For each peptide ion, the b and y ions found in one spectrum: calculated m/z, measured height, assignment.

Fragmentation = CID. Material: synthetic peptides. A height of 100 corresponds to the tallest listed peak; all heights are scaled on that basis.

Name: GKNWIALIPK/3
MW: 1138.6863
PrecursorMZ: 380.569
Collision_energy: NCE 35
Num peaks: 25
147.113 1 y1
179.128 1 y3++
186.124 2 b2
235.670 7 y4++
243.627 1 b4++
244.166 8 y2
271.189 19 y5++
300.167 70 b3
300.169 70 b5++
327.731 7 y6++
335.687 22 b6++
357.250 16 y3
392.229 8 b7++
420.771 1 y7++
448.771 3 b8++
470.334 35 y4
477.792 1 y8++
486.246 8 b4
497.298 1 b9++
541.371 100 y5
599.330 11 b5
654.455 1 y6
670.367 3 b6
783.451 1 b7
896.535 1 b8

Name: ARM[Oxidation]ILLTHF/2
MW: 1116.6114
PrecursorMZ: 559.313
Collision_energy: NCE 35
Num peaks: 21
166.086 6 y1
228.146 2 b2
259.142 1 y4++
301.178 1 b5++
303.145 31 y2
372.226 1 y6++
375.181 3 b3
404.193 24 y3
408.244 5 b7++
445.744 7 y7++
476.773 100 b8++
488.265 7 b4
517.277 13 y4
523.794 4 y8++
601.349 15 b5
630.361 5 y5
714.433 38 b6
743.445 2 y6
815.481 63 b7
890.480 3 y7
952.540 15 b8

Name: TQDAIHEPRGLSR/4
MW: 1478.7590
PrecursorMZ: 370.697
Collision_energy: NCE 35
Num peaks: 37
131.579 1 y2++
175.119 4 y1
188.121 1 y3++
216.632 1 y4++
229.142 2 y6+++
230.114 9 b2
262.151 1 y2
272.156 3 y7+++
317.842 10 y8+++
333.664 6 b6++
343.209 85 y6++
345.140 5 b3
350.177 3 b9+++
355.537 16 y9+++
375.235 1 y3
379.216 4 y10+++
398.185 20 b7++
406.879 1 b11+++
407.730 14 y7++
416.178 3 b4
417.558 100 y11+++
432.257 3 y4
446.712 2 b8++
476.260 17 y8++
524.762 1 b9++
529.262 2 b5
532.802 2 y9++
553.273 1 b10++
568.320 2 y10++
588.358 1 y5
609.815 1 b11++
653.331 1 b12++
666.321 1 b6
685.410 1 y6
795.363 1 b7
814.453 1 y7
892.416 1 b8

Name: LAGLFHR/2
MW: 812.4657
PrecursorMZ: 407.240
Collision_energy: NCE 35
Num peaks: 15
175.119 9 y1
185.128 28 b2
242.150 20 b3
286.669 3 y4++
312.178 18 y2
315.180 100 y5++
320.184 4 b6++
350.698 66 y6++
355.234 14 b4
459.246 69 y3
502.302 4 b5
572.330 9 y4
629.352 100 y5
639.361 16 b6
700.389 18 y6